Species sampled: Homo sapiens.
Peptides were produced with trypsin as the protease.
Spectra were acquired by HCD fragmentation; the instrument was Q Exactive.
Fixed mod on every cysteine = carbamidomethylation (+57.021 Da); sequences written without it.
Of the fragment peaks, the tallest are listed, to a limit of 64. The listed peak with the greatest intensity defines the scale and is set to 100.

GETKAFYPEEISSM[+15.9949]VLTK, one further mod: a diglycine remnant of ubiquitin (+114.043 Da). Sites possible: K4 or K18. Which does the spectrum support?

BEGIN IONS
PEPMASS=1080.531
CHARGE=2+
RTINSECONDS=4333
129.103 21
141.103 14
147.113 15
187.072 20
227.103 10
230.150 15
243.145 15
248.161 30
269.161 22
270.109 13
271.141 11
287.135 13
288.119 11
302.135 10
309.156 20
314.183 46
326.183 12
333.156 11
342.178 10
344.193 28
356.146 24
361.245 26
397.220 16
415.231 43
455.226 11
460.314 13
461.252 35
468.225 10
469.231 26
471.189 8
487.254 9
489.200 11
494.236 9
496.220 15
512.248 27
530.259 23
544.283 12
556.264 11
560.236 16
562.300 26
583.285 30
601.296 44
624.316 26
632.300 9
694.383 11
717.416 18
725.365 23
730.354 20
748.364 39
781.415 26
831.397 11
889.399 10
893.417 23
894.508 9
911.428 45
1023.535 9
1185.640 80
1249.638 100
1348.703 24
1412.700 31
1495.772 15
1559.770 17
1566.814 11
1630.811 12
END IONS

Checked against b5 at 601.296, b7 at 911.428 and y11 at 1249.638: K4 fits, no fit for K18. The modified residue is K4: GETK[+114.0429]AFYPEEISSM[+15.9949]VLTK.

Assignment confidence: confident
Marked peaks: 129.10 (y1-H2O); 147.11 (y1); 187.07 (b2); 227.10 (internal-PE); 230.15 (y2-H2O); 248.16 (y2); 270.11 (b3-H2O); 288.12 (b3); 314.18 (internal-K[+114.0429]A); 326.18 (internal-TK[+114.0429]-H2O); 344.19 (internal-TK[+114.0429]); 356.15 (internal-PEE); 361.25 (y3); 397.22 (internal-TK[+114.0429]A-H2O); 415.23 (internal-TK[+114.0429]A); 460.31 (y4); 461.25 (internal-K[+114.0429]AF); 469.23 (internal-PEEI); 512.25 (b4-H2O); 530.26 (b4); 556.26 (internal-PEEIS); 562.30 (internal-TK[+114.0429]AF); 583.29 (b5-H2O); 601.30 (b5); 624.32 (internal-K[+114.0429]AFY); 694.38 (y6); 717.42 (y7-CH4SO); 730.35 (b6-H2O); 748.36 (b6); 781.42 (y7); 893.42 (b7-H2O); 894.51 (y8); 911.43 (b7); 1023.54 (y9); 1185.64 (y11-CH4SO); 1249.64 (y11); 1348.70 (y12-CH4SO); 1412.70 (y12); 1495.77 (y13-CH4SO); 1559.77 (y13); 1566.81 (y14-CH4SO); 1630.81 (y14)